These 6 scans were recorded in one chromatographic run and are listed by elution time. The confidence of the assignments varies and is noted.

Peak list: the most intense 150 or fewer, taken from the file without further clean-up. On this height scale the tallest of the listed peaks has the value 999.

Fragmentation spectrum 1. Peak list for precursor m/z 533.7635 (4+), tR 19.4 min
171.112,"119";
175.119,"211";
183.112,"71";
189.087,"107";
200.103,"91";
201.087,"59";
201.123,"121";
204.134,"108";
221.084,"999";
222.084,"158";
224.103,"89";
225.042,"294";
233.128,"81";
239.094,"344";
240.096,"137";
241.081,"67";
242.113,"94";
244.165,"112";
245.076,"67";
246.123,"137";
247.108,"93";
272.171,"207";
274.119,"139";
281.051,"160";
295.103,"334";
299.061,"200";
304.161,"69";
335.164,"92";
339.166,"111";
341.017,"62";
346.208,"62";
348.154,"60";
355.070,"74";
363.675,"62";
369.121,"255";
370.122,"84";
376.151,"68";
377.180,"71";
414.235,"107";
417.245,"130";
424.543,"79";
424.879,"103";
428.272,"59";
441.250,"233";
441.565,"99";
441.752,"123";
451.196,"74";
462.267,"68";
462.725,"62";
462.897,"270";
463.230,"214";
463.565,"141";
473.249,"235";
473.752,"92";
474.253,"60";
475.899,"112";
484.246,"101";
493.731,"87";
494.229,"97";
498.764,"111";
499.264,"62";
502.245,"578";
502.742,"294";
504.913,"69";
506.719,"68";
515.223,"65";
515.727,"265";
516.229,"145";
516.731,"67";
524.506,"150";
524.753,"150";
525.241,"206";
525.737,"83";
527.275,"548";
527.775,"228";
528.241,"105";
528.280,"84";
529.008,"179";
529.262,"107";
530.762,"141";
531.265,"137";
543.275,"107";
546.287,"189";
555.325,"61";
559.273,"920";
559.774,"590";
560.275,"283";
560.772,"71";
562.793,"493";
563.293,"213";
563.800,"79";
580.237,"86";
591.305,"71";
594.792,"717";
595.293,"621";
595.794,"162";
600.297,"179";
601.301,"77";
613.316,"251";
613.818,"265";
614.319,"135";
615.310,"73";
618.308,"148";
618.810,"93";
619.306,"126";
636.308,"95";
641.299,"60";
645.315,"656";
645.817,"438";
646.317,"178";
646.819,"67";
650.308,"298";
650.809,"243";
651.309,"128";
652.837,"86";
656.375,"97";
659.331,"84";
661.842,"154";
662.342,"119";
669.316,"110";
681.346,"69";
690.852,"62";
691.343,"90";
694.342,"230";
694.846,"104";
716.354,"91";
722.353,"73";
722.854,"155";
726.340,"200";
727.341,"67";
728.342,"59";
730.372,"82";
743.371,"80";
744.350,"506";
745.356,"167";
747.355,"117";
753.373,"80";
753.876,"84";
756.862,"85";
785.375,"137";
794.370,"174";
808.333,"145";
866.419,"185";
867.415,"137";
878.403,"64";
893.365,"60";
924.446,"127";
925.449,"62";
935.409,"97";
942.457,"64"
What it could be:
- KVADEGSGPTAGDM(ox)AGLERPR picked at isotope +2 (99%)
PTMs: oxidation on M14 | Theoretical neutral mass: 2129.0171 Da | Share of listed intensity explained: 51% | Cleavages seen: 13 of 20 | Protein's organism: Homo sapiens | Neutral mass: 2131.025 Da (M+2 peak) | Order not shown by the fragments: K1-D4, M14-E18
Ions assigned: 559.273 y10²⁺, 594.792 y11²⁺, 645.315 y12²⁺, 595.293 y11²⁺+i, 559.774 y10²⁺+i, 527.275 y10-CH4SO²⁺, 744.350 b8, 562.793 y11-CH4SO²⁺, 645.817 y12²⁺+i, 560.275 y10²⁺+2i, 462.897 y13³⁺, 613.818 y12-CH4SO²⁺+i, 613.316 y12-CH4SO²⁺, 473.249 y8²⁺, 441.250 y8-CH4SO²⁺, 527.775 y10-CH4SO²⁺+i, 463.230 y13³⁺+i, 563.293 y11-CH4SO²⁺+i, 175.119 y1, 272.171 y2, 726.340 b8-H2O, 529.008 precursor-NH3⁴⁺, 600.297 b6, 646.317 y12²⁺+2i, 745.356 b8+i, 595.794 y11²⁺+2i, 722.854 y14²⁺+i, 530.762 y9²⁺, 463.565 y13³⁺+2i, 785.375 y16-H2O²⁺, 531.265 y9²⁺+i, 614.319 y12-CH4SO²⁺+2i, 924.446 b10-H2O, 441.752 y8-CH4SO²⁺+i, 498.764 y9-CH4SO²⁺, 669.316 b7-H2O, 414.235 b4, 529.262 precursor-NH3⁴⁺+i, 543.275 b5, 636.308 y12-H2O²⁺, 242.113 int. SGP, 473.752 y8²⁺+i, 335.164 b7-H2O²⁺, 716.354 a8, 224.103 int. SGP-H2O, 756.862 y15-H2O²⁺, 528.280 y10-CH4SO²⁺+2i, 563.800 y11-CH4SO²⁺+2i, 601.301 b6+i, 722.353 y14²⁺, 560.772 y10²⁺+3i, 727.341 b8-H2O+i, 646.819 y12²⁺+3i, 942.457 b10, 925.449 b10-H2O+i, 363.675 b8-H2O²⁺, 462.725 b10-H2O²⁺, 499.264 y9-CH4SO²⁺+i, 474.253 y8²⁺+2i, 728.342 b8-H2O+2i, 428.272 y3

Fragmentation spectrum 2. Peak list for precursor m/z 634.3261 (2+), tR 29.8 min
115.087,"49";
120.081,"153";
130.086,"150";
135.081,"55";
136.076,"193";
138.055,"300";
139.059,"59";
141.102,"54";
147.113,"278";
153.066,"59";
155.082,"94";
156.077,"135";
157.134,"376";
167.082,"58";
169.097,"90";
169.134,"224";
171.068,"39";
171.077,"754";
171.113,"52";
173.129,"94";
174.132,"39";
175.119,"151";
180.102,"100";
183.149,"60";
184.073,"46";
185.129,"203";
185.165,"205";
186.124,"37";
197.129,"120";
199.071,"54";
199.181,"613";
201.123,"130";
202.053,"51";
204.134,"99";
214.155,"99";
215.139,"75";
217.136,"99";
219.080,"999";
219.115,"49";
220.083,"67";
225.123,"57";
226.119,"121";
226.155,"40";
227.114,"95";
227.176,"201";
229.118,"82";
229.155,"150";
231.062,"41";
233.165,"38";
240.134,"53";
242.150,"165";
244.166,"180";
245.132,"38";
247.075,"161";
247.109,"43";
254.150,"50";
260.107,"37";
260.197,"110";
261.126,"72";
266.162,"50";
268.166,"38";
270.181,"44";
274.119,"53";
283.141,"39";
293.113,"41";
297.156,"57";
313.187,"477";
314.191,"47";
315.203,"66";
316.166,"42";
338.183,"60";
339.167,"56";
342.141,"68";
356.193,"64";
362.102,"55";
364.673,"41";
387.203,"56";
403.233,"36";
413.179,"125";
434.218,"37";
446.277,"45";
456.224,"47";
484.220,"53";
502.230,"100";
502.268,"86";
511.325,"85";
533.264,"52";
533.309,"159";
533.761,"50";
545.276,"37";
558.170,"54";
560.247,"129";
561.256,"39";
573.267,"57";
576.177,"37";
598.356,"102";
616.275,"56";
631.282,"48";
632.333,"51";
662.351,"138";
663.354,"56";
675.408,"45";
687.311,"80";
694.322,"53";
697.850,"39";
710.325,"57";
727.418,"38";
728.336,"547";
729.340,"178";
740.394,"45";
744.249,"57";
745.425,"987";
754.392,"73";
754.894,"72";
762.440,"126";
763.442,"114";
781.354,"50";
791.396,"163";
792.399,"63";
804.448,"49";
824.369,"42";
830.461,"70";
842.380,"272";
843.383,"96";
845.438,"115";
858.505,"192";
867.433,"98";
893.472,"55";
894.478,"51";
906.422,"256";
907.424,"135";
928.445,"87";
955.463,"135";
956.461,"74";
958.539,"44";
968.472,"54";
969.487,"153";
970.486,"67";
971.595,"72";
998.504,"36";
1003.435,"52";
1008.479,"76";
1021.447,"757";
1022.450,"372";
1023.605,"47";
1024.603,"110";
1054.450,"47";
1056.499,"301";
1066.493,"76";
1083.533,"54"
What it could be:
- AIQINPAFADAH (99%)
PTMs: none | Theoretical neutral mass: 1266.6357 Da | Share of listed intensity explained: 19% | Cleavages seen: 10 of 11 | Protein's organism: Homo sapiens | Neutral mass: 1266.638 Da | Specificity: one end was not made by the enzyme | Order not shown by the fragments: A1-I2
Ions assigned: 728.336 y7, 313.187 b3, 157.134 a2, 842.380 y8, 185.129 b2, 729.340 y7+i, 120.081 imm F, 156.077 y1, 955.463 y9, 560.247 y5, 413.179 y4, 843.383 y8+i, 227.114 y2, 1066.493 y10-NH3, 956.461 y9+i, 342.141 y3, 710.325 y7-H2O, 533.264 y10-H2O²⁺, 533.761 y10-H2O²⁺+i, 631.282 y6, 314.191 b3+i, 824.369 y8-H2O, 364.673 y7²⁺

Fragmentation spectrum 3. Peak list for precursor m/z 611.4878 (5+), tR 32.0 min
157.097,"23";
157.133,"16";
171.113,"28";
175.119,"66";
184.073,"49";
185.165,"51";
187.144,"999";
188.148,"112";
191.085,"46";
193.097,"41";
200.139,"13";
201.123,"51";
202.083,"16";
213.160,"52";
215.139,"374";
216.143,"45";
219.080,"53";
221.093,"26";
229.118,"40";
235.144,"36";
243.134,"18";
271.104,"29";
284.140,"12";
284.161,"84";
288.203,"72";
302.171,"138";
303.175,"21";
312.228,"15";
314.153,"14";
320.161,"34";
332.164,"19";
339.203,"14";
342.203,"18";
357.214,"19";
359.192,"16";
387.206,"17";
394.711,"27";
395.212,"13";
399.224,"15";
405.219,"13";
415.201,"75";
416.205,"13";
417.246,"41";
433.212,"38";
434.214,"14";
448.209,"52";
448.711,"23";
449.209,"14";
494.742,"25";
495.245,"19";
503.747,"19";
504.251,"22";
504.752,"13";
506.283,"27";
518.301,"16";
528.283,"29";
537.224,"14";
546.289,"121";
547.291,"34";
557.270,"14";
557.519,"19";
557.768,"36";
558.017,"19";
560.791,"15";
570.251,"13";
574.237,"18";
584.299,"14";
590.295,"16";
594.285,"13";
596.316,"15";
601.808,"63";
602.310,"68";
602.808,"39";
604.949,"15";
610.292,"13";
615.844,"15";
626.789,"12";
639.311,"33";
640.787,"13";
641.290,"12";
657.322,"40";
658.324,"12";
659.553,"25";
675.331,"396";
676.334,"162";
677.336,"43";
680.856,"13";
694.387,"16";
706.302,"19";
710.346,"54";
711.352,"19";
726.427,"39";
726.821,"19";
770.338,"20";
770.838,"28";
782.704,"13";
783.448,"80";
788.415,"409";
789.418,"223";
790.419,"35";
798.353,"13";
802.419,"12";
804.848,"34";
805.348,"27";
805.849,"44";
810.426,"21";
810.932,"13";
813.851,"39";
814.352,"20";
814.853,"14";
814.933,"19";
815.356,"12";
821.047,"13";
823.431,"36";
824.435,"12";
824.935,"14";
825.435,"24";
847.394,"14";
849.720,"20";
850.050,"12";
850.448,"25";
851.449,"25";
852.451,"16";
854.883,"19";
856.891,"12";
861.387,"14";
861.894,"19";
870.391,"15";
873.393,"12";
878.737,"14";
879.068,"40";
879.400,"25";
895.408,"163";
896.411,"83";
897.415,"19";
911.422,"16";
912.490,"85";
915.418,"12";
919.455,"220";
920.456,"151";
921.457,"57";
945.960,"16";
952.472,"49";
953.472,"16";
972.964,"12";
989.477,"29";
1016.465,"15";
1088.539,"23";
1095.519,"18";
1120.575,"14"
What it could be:
- VGYVSSDFGNHPTSHLMQSIPGMHNPDK picked at isotope +1 (45%)
Neutral mass: 3052.403 Da (M+1 peak)
Ions assigned: 895.408 y8, 896.411 y8+i, 448.209 y8²⁺, 879.068 y24³⁺+i, 320.161 b3, 879.400 y24³⁺+2i, 448.711 y8²⁺+i, 157.097 b2, 849.720 y23³⁺, 897.415 y8+2i, 1095.519 y10, 359.192 y3, 878.737 y24³⁺, 449.209 y8²⁺+2i, 798.353 y7, 850.050 y23³⁺+i, 915.418 b17²⁺

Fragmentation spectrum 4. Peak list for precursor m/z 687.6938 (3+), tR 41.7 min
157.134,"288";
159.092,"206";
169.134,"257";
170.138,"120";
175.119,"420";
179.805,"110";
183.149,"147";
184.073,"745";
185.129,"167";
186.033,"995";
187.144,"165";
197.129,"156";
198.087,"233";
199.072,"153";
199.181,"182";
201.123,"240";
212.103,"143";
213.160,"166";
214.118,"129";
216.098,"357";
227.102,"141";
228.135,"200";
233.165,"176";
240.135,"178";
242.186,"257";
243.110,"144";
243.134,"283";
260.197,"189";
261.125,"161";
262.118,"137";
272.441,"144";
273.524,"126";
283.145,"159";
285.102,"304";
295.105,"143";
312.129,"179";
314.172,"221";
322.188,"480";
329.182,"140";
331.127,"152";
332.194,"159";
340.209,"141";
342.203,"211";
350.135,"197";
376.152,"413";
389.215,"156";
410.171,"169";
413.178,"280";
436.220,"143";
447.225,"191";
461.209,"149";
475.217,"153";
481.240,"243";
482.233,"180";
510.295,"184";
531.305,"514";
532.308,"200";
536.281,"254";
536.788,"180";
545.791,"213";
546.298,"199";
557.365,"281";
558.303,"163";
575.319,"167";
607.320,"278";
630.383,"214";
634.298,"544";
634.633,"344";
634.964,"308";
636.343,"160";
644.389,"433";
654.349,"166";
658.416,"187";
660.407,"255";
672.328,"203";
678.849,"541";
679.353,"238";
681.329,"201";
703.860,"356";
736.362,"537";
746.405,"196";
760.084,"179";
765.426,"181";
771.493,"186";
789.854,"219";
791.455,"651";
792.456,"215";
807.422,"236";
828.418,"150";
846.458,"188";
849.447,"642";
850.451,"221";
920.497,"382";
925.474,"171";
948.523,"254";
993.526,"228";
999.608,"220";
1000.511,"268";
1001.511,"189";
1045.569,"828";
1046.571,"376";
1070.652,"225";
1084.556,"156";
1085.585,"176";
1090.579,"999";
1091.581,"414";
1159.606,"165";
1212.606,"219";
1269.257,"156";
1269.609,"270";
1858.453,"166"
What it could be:
- KIPNSNPPEYEFLWGLR picked at isotope +1 (99%)
PTMs: none | Theoretical neutral mass: 2059.0527 Da | Share of listed intensity explained: 15% | Cleavages seen: 8 of 16 | Protein's organism: Homo sapiens | Neutral mass: 2060.060 Da (M+1 peak) | Order not shown by the fragments: K1-I2, P3-N6, E9-Y10, W14-L16
Ions assigned: 791.455 y6, 531.305 y4, 644.389 y5, 175.119 y1, 920.497 y7, 703.860 y11²⁺, 1269.609 b11, 242.186 b2, 1212.606 y9, 792.456 y6+i, 159.092 imm W, 532.308 y4+i, 636.343 b6-H2O

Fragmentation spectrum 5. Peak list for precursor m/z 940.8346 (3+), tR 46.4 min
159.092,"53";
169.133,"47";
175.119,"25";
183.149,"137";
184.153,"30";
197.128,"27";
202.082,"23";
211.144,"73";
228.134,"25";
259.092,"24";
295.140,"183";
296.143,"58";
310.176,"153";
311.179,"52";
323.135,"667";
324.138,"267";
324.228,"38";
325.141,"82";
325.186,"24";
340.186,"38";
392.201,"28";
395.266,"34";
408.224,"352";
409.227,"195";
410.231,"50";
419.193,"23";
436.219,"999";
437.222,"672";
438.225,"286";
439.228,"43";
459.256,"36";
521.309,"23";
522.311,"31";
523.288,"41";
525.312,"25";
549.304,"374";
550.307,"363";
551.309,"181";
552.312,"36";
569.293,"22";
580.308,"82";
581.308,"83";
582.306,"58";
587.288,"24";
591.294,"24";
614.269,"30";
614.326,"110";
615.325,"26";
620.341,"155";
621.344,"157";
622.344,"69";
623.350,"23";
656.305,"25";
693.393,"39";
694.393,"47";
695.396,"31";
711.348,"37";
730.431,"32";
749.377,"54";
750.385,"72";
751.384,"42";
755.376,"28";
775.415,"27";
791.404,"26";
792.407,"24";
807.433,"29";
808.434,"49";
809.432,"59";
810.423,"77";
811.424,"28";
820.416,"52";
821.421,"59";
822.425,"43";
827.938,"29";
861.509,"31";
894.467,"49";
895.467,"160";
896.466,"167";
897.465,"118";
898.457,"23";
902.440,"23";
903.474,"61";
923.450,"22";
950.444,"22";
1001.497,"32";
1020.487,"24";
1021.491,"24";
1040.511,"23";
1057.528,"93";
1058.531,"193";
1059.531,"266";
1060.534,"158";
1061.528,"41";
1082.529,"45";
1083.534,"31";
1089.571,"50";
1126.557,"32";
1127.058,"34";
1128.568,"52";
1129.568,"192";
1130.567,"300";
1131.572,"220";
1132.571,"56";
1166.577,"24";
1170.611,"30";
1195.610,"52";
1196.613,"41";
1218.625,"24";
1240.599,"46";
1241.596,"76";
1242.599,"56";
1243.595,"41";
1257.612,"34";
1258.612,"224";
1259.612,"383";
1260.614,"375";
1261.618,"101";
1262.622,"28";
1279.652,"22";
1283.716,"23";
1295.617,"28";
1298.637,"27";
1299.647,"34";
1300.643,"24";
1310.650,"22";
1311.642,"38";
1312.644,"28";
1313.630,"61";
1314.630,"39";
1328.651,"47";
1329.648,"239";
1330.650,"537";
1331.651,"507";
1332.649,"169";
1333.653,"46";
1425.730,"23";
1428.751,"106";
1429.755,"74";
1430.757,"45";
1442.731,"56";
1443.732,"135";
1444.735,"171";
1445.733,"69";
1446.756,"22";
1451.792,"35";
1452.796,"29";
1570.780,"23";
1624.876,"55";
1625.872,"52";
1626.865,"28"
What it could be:
- M(ox)LHEALVSGQIPVPLESVQALDVAMR picked at isotope +1 (75%)
Neutral mass: 2819.482 Da (M+1 peak)
Ions assigned: 1428.751 y13, 810.423 b7, 1429.755 y13+i, 903.474 y8, 1624.876 y15, 1195.610 b11, 1625.872 y15+i, 1089.571 y10, 1082.529 b10, 1430.757 y13+2i, 1196.613 b11+i, 711.348 b6, 1083.534 b10+i, 1626.865 y15+2i, 811.424 b7+i, 775.415 y7, 197.128 b2-CH4SO, 175.119 y1, 1218.625 y11, 591.294 y5

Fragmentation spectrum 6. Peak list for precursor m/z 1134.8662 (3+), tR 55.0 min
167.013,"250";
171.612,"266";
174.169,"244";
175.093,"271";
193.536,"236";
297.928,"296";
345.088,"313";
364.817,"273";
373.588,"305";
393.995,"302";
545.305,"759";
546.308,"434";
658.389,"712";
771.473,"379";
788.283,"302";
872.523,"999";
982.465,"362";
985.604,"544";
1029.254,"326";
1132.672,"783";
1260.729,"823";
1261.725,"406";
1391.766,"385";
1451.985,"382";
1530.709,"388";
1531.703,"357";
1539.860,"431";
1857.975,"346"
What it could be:
- AGQGSEEEMYNNQEAGPAFMQFLTLLGDVVR picked at isotope +1 (90%)
PTMs: none | Theoretical neutral mass: 3400.5704 Da | Share of listed intensity explained: 52% | Cleavages seen: 8 of 30 | Protein's organism: Homo sapiens | Neutral mass: 3401.577 Da (M+1 peak) | Order not shown by the fragments: A1-F19, G27-R31
Ions assigned: 872.523 y8, 1260.729 y11, 1132.672 y10, 545.305 y5, 658.389 y6, 985.604 y9, 546.308 y5+i, 1261.725 y11+i, 1391.766 y12, 771.473 y7

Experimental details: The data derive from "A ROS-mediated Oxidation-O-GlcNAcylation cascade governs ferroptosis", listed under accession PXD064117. Organism of origin: Homo sapiens. Conditions of this sample: material: gel band of OGT protein; extract: SDS-PAGE in-gel trypsin digest. The sample was digested using trypsin. These are HCD spectra acquired on Orbitrap Fusion Lumos.